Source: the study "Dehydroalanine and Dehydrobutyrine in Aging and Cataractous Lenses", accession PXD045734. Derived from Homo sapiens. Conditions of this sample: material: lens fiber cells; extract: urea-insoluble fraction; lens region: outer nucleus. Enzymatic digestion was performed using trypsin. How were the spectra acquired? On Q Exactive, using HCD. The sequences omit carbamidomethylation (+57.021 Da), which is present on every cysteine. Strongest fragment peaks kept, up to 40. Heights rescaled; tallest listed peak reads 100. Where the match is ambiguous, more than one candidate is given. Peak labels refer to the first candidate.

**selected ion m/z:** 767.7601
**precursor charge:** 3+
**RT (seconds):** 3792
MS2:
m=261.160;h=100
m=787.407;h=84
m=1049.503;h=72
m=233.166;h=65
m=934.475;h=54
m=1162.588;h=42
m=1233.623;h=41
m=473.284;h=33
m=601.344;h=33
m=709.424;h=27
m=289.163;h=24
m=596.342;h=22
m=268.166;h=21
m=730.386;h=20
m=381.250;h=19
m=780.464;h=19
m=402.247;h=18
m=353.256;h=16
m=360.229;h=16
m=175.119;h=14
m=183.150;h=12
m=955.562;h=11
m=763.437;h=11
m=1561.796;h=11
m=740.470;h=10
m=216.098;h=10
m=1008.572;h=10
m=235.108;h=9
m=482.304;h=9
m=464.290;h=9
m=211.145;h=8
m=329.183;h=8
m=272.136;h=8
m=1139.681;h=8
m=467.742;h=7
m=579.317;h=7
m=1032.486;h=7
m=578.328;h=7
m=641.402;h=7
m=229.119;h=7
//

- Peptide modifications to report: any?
  No, nothing to report.

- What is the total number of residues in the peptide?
  21 amino acid residues.

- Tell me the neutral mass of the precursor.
  The value is 2300.258 Da, the product of (m/z − 1.00728) and 3.

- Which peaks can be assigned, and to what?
  - y1+ +R, 175.119
- y2+ +N, 289.163
- y3+ +L, 402.247
- y4+ +A, 473.284
- y5+ +Q, 601.344
- y6+ +E, 730.386
- y7+ +G, 787.407
- y8+ +F, 934.475
- y8++, 467.742
- y9+ +D, 1049.503
- y10+ +I, 1162.588
- y11+ +A, 1233.623
- y14+ +TNI, 1561.796
- b2+ +FL, 261.160
- b3+ +V, 360.229
- b7+, 740.470
- b9+ +TN, 955.562
- b11+ +IA, 1139.681
- y2-NH3+, 272.136
- y9-NH3+, 1032.486
- a2+, 233.166
- int PL-CO, 183.150
- int PL, 211.145
- int TN, 216.098
- int ID, 229.119
- int PLG, 268.166
- int ITN, 329.183
- int PLGI, 381.250
- int PLGITN, 596.342

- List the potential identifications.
  1. FLVPLGITNIAIDFGEQALNR [0.99]

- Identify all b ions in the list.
  b2, b3, b7, b9 and b11.

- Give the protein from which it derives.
  Mineralization regulator ANKH (ANKH, Q9HCJ1), residues 16 to 36.

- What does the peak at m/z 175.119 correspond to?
  The signal at m/z 175.119 corresponds to y1+, namely the last residue (R), charge 1+.